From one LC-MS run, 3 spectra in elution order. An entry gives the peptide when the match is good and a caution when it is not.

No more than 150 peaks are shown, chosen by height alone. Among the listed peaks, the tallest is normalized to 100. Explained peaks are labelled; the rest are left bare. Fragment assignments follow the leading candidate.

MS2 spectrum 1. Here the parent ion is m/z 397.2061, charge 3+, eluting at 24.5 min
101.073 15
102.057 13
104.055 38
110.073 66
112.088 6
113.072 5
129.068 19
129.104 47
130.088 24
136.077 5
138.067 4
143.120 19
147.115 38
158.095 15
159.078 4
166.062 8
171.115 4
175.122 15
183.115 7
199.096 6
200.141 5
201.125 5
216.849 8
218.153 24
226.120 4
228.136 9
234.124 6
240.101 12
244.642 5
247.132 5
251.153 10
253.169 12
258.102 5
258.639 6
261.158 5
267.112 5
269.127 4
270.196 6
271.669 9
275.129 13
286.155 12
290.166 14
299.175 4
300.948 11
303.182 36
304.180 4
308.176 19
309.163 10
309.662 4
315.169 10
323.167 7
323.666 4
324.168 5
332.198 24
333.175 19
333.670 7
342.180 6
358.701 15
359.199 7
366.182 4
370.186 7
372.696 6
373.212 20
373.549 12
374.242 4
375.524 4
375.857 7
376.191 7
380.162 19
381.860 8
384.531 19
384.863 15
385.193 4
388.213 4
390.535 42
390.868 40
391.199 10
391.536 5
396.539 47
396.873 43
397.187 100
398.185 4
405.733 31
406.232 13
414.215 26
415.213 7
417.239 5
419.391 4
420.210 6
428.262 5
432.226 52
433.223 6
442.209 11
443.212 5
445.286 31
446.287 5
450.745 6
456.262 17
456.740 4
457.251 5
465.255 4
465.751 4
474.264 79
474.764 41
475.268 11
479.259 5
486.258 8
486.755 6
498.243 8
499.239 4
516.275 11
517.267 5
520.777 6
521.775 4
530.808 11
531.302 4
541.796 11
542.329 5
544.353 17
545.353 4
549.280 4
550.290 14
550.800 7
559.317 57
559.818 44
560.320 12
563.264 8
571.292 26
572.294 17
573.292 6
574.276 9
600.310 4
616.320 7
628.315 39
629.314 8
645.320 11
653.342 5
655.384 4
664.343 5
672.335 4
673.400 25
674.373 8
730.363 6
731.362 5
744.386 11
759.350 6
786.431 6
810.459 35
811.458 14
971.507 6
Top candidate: unassigned

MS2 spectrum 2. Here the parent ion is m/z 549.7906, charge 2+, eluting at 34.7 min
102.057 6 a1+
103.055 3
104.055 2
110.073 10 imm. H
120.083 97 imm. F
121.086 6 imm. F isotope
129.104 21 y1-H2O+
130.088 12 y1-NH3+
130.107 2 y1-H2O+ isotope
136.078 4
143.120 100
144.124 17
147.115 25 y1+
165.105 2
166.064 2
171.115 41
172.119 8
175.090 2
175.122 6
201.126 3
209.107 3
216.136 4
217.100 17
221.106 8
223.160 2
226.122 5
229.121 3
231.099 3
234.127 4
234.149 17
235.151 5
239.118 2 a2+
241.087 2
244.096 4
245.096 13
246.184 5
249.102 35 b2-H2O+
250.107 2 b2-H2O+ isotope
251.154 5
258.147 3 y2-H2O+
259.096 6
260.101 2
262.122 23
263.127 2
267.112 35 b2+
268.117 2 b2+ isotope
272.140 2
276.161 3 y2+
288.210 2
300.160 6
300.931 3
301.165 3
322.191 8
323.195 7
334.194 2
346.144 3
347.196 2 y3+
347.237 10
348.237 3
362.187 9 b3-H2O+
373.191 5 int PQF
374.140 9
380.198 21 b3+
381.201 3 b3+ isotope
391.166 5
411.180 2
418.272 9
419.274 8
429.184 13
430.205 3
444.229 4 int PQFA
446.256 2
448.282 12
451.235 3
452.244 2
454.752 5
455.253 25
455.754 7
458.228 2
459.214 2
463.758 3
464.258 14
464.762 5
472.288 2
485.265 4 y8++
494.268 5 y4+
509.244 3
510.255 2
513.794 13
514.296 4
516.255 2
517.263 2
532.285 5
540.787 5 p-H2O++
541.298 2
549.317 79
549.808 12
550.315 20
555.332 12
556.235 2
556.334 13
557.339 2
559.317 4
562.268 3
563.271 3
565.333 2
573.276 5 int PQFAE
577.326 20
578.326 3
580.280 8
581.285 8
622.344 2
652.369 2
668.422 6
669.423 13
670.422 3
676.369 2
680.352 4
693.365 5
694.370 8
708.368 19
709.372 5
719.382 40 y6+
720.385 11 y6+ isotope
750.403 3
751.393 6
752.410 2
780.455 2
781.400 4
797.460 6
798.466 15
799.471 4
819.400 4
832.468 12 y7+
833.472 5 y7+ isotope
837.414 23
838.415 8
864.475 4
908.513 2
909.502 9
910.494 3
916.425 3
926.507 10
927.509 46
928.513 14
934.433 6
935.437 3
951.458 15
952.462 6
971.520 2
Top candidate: EHLPQFAEK (medium)
Probably mixed in: FNEMETTVK (2+), giving 246.184 -> y2+ | 262.122 -> b2+ | 391.166 -> b3+ | 448.282 -> y4+ | 577.326 -> y5+ | 708.368 -> y6+ | 837.414 -> y7+ | 951.458 -> y8+

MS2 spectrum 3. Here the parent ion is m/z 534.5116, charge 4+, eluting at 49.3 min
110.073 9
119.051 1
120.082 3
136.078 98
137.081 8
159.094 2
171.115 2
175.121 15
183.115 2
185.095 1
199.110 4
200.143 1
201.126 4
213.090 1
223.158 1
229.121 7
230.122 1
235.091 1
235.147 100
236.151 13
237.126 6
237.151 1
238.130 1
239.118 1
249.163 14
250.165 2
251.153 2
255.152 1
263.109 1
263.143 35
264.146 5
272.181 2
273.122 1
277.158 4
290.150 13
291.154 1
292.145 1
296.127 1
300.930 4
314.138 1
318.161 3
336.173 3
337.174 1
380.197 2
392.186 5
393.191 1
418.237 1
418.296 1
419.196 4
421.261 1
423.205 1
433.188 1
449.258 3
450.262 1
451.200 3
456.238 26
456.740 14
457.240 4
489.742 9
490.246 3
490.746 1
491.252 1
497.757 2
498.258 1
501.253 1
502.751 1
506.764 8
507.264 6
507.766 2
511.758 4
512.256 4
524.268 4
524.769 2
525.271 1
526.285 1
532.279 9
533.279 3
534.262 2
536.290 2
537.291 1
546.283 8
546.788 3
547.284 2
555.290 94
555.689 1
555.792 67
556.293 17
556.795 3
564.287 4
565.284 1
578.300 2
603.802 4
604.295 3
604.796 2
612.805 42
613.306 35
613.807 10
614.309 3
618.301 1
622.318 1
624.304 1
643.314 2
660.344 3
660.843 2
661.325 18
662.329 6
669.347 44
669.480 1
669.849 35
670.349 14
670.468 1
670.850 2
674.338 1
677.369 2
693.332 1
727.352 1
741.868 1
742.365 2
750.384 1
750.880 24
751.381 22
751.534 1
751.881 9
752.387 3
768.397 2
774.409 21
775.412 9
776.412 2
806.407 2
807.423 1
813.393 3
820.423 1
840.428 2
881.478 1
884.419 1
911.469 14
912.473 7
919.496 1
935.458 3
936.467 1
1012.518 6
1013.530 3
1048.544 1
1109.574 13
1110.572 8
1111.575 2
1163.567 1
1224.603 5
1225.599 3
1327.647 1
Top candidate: none found

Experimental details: Sample details: material: bacterial cells; medium: meat simulation medium; time: exponential growth phase. Proteolysis was carried out with trypsin. The measurements used Q Exactive HF-X as the mass spectrometer and HCD for fragmentation.